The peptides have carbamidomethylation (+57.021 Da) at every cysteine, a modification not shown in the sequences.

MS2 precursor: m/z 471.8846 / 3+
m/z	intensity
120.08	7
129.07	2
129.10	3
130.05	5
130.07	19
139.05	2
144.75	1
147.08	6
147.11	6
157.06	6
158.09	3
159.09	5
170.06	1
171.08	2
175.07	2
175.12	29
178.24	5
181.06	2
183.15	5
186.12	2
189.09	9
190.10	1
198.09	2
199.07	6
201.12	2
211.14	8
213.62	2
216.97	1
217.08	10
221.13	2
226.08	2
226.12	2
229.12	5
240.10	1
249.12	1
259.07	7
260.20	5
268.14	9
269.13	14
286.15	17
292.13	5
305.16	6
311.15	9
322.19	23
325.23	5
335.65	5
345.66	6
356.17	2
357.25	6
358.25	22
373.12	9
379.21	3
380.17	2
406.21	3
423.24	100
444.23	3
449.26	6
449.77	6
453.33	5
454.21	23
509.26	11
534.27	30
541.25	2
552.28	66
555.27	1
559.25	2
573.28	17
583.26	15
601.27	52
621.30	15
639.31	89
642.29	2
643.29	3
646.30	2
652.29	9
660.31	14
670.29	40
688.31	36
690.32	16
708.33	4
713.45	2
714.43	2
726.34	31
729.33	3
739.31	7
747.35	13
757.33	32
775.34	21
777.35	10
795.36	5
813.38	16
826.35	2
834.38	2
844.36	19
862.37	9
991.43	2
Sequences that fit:
1. ERWESSSETFR (confidence 99%)
Modified residues: none; Elemental formula: C60H88N18O22; Precursor error: -0.1 ppm; Matched intensity: 74%; Cleavages seen: 8 of 10; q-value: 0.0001; Precursor neutral mass: 1412.632 Da
Interpreted peaks: 423.24 is y3, 639.31 is y5, 552.28 is y4, 601.27 is b4, 670.29 is b5-18, 688.31 is b5, 757.33 is b6-18, 726.34 is y6, 534.27 is y4-18, 175.12 is y1, 322.19 is y2, 775.34 is b6, 844.36 is b7-18, 286.15 is b2, 573.28 is a4, 813.38 is y7, 583.26 is b4-18, 621.30 is y5-18, 269.13 is b2-17, 660.31 is a5, 747.35 is a6, 217.08 is int ES, 268.14 is b2-18, 311.15 is y5-18^2, 189.09 is int ES-28, 862.37 is b7, 120.08 is F immonium, 199.07 is int ES-18, 305.16 is y2-17, 157.06 is int SS-18, 147.08 is int SS-28, 292.13 is b4-18^2, 159.09 is W immonium, 335.65 is b5-18^2, 795.36 is y7-18, 406.21 is y3-17, 158.09 is y1-17, 175.07 is int SS, 834.38 is a7

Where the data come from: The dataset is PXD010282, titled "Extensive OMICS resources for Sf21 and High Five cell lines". The study's record names Spodoptera frugiperda and Trichoplusia ni. Recorded for this sample: strain: High Five; material: cells; extract: tryptic peptides, high pH reversed-phase prefractionated; method: MaxQuant Andromeda peak list, HCD FTMS. Digestion was done with trypsin. Peaks come from MaxQuant's processed lists, in which most multiply charged fragments are given as 1+.